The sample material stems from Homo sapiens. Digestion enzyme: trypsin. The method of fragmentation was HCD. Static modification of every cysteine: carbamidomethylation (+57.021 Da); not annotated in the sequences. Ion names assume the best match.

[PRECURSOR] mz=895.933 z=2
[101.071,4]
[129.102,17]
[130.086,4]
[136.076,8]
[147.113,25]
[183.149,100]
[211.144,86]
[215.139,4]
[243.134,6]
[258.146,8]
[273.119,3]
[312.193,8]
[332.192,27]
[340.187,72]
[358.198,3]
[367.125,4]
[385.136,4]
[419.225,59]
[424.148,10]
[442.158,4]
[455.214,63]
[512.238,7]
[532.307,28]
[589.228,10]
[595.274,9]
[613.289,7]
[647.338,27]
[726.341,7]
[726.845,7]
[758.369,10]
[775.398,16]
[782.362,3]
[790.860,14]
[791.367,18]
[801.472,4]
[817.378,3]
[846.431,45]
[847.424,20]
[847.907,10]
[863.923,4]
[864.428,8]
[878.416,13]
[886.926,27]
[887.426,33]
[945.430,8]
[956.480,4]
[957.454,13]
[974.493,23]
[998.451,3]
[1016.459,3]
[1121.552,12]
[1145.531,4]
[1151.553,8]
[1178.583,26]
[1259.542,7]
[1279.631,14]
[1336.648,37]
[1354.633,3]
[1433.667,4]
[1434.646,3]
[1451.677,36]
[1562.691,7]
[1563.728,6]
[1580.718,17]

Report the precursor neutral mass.
It is 1789.851 Da, since (m/z − 1.00728) × 2 gives that value.

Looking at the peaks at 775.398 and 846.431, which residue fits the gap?
The peaks are 71.033 apart, matching alanine (A) with residue mass 71.037.

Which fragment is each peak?
a2: 183.149
b2: 211.144
b3: 340.187
b4: 455.214
y4: 419.225
y8: 846.431
y13: 1336.648
y14: 1451.677
prec-NH3++: 887.426
y5: 532.307
prec-H2O++: 886.926
y6: 647.338
y3: 332.192
y11: 1178.583
y1: 147.113
y9: 974.493
y15++ iso1: 791.367
y1-H2O: 129.102
y15: 1580.718
y7: 775.398
y12: 1279.631
y15++: 790.860
y9-NH3: 957.454
y10: 1121.552
y7-NH3: 758.369
b6-H2O: 595.274
a3: 312.193
b9: 945.430
y2-NH3: 258.146
b5: 512.238
y14++ iso1: 726.845
b6: 613.289
b12: 1259.542
y15-H2O: 1562.691
y14++: 726.341
internal-LE: 243.134
y1-NH3: 130.086
y9-H2O: 956.480
imm(Q): 101.071
internal-LE-CO: 215.139
y14-H2O: 1433.667
b10: 1016.459
y15-NH3++: 782.362
b10-H2O: 998.451
b8: 817.378
internal-SGQ: 273.119
y14-NH3: 1434.646
b13-H2O: 1354.633

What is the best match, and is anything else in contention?
PLEN[Deamidated]GTGFQAQDISGQK
Posterior probability: 99%
Alternatives: n/a